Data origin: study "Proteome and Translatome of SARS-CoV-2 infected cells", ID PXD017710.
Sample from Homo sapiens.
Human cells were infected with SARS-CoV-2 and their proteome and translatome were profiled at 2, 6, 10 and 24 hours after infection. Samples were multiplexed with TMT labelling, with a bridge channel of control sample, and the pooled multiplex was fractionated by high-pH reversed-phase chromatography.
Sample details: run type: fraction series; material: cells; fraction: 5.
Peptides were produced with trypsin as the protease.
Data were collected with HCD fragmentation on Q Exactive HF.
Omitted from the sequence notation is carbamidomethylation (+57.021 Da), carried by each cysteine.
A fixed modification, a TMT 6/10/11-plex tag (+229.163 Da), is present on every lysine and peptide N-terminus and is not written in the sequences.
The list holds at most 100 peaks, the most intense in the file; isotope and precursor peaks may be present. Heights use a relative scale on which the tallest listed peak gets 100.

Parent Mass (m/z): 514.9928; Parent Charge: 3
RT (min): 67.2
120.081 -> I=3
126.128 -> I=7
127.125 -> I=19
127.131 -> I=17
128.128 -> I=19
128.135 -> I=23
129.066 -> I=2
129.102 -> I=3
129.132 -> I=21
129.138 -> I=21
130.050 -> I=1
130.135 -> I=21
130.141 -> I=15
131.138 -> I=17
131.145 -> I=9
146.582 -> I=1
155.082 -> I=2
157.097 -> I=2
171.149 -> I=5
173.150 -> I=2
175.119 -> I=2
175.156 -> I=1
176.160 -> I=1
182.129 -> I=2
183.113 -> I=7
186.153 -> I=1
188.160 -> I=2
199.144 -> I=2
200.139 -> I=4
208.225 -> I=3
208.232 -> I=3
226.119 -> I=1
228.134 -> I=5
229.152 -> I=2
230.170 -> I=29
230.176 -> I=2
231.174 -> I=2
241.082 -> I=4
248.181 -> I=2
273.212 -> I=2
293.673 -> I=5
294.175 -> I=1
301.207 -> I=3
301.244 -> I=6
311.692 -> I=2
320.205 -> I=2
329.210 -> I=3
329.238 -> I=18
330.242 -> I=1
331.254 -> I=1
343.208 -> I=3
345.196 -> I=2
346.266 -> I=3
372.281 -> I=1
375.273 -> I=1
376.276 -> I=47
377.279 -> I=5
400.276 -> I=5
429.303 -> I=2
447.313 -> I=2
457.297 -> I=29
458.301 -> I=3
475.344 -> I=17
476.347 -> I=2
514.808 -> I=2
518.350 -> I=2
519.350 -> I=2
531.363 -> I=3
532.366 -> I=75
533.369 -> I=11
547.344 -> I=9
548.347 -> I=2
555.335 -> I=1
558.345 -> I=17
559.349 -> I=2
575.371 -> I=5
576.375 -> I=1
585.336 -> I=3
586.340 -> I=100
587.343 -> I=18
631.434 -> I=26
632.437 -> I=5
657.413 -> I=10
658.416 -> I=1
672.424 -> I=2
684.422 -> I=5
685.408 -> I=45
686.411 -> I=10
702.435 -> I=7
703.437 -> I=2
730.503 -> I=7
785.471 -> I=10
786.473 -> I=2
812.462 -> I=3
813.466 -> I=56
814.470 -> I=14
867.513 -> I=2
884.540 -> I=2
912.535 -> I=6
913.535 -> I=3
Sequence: VQEVQVVGVK (confident)
Molecular formula: C64[13C]8H125N15[15N]2O19; Theoretical neutral mass: 1541.9547 Da; Precursor error: +1.2 ppm; Bond coverage: 9 of 9; From protein: Medium-chain acyl-CoA ligase ACSF2, mitochondrial (ACSF2, Q96CM8); Residues: 535-544; Organism: Homo sapiens
Explained peaks: y1+ = 376.28, y2+ = 475.34, y3+ = 532.37, y4+ = 631.43, y5+ = 730.50, b1+ = 329.24, b2+ = 457.30, b3+ = 586.34, b4+ = 685.41, b5+ = 813.47, b6+ = 912.54, a1+ = 301.24, a2+ = 429.30, a3+ = 558.35, a4+ = 657.41, a5+ = 785.47, a6+ = 884.54, internal VG-CO = 129.10, internal VG = 157.10, internal VV-CO = 171.15, internal VV = 199.14, internal VQ-CO = 200.14, internal VQ = 228.13, tag ion = 230.17, reporter = 126.13, reporter = 127.13, reporter = 127.13, reporter = 128.13, reporter = 128.14, reporter = 129.13, reporter = 129.14, reporter = 130.14, reporter = 130.14, reporter = 131.14, reporter = 131.15, tag ion M+1 = 231.17, b1+ M+1 = 330.24, y1+ M+1 = 377.28, b2+ M+1 = 458.30, y2+ M+1 = 476.35, y3+ M+1 = 533.37, a3+ M+1 = 559.35, b3+ M+1 = 587.34, y4+ M+1 = 632.44, a4+ M+1 = 658.42, b4+ M+1 = 686.41, a5+ M+1 = 786.47, b5+ M+1 = 814.47, b6+ M+1 = 913.54